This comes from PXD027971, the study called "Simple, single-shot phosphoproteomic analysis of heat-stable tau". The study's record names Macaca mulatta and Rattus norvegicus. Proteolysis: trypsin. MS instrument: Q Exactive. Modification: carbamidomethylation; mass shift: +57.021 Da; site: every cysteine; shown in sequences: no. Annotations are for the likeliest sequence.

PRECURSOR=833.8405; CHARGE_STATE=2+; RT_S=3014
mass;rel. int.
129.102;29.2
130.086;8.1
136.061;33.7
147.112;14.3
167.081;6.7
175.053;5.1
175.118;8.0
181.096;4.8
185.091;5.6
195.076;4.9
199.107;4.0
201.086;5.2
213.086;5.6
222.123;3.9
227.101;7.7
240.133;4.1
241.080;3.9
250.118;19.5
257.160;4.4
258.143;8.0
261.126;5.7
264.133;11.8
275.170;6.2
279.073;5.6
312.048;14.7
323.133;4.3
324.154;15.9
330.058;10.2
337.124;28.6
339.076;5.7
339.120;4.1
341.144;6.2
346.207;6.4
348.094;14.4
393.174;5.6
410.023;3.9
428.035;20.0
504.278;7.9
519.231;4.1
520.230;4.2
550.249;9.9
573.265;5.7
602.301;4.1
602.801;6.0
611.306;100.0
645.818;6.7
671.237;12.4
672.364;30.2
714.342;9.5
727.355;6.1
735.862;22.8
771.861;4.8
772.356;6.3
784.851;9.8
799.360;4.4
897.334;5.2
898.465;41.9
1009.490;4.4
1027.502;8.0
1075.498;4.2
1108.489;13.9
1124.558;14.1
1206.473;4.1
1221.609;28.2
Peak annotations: 147.112 y1, 275.170 y2, 346.207 y3, 504.278 y5, 672.364 y7, 898.465 y9, 1027.502 y10, 1124.558 y11, 1221.609 y12, 611.306 y12^2+, 279.073 b2, 129.102 y1-18, 130.086 y1-17, 257.160 y2-18, 258.143 y2-17, 1009.490 y10-18, 602.301 y12-18^2+, 645.818 y13-98^2+, 181.096 b2-98, 348.094 b3-98, 671.237 b6-98, 897.334 b8-98, 784.851 prec-98^2+, 199.107 int(PE-28), 227.101 int(PE), 324.154 int(PPE), 550.249 int(PPEPE), 602.801 y12-18^2+ M+1
Call: T(ph)PS(ph)PPEPEPAGTAQK [high]
Modifications: phosphorylation on T1 and phosphorylation on S3 | Chemical formula: C65H105N17O30P2 | Mass error: -1.4 ppm | Share of listed intensity explained: 57% | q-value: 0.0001 | From protein: Breast carcinoma-amplified sequence 1 homolog (Bcas1, Q3ZB98) | Taxon: Rattus norvegicus | Measured neutral mass: 1665.666 Da | Order taken from the database: T1-P2, P7-E8, P9-A10, G11-T12